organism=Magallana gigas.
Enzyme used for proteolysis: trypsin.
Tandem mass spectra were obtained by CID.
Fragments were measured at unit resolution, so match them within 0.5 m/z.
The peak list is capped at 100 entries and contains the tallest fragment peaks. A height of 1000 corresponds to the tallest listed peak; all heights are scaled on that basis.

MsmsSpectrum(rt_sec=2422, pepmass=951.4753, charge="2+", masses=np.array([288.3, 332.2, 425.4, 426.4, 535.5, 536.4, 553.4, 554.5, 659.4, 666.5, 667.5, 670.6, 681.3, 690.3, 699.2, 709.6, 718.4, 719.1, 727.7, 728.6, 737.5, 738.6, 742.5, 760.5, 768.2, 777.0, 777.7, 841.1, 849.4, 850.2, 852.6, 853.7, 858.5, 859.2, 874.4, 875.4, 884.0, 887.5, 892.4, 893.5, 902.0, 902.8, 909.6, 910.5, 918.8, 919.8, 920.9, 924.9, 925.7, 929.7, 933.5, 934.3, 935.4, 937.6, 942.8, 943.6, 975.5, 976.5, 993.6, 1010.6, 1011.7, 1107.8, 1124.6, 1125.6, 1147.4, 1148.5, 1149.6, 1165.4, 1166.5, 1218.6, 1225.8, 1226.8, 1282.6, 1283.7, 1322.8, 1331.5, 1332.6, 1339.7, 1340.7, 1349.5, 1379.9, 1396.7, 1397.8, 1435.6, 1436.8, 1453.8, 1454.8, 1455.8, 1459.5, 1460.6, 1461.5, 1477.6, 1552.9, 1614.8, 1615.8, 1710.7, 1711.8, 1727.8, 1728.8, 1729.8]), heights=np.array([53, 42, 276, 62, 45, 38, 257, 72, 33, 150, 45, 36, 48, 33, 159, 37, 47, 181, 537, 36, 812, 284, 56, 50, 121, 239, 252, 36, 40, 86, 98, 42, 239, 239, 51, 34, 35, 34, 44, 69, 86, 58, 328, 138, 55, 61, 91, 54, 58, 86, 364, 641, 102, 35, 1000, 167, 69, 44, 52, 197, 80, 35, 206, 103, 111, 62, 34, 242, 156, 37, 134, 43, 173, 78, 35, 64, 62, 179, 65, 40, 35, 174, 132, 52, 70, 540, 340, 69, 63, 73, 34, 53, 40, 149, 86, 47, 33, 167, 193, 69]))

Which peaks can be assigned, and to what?
288.3 = y2, 332.2 = b3-H2O, 425.4 = y3, 426.4 = y3 iso1, 553.4 = y4, 554.5 = y4 iso1, 659.4 = b8-H2O, 666.5 = y5, 667.5 = y5 iso1, 699.2 = y14 2+, 727.7 = y15 2+, 737.5 = y6, 738.6 = y6 iso1, 760.5 = b9-H2O, 777.0 = y16 2+, 852.6 = y7, 853.7 = y7 iso1, 858.5 = y17 2+, 874.4 = b10-H2O, 892.4 = b10, 902.0 = y18 2+, 909.6 = y8, 910.5 = y8 iso1, 942.8 = precursor-H2O 2+, 975.5 = b11-H2O, 1010.6 = y9, 1011.7 = y9 iso1, 1124.6 = y10, 1125.6 = y10 iso1, 1165.4 = b13, 1166.5 = b13 iso1, 1218.6 = b14-H2O, 1225.8 = y11, 1226.8 = y11 iso1, 1282.6 = y12, 1283.7 = y12 iso1, 1339.7 = y13, 1340.7 = y13 iso1, 1396.7 = y14, 1397.8 = y14 iso1, 1435.6 = y15-H2O, 1436.8 = y15-NH3, 1453.8 = y15, 1454.8 = y15 iso1, 1552.9 = y16, 1614.8 = b17, 1615.8 = b17 iso1, 1727.8 = b18, 1728.8 = b18 iso1

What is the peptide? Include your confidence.
VSYVGGGGTNTGDALQHIR (confident)

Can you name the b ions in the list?
b10, b13, b17 and b18.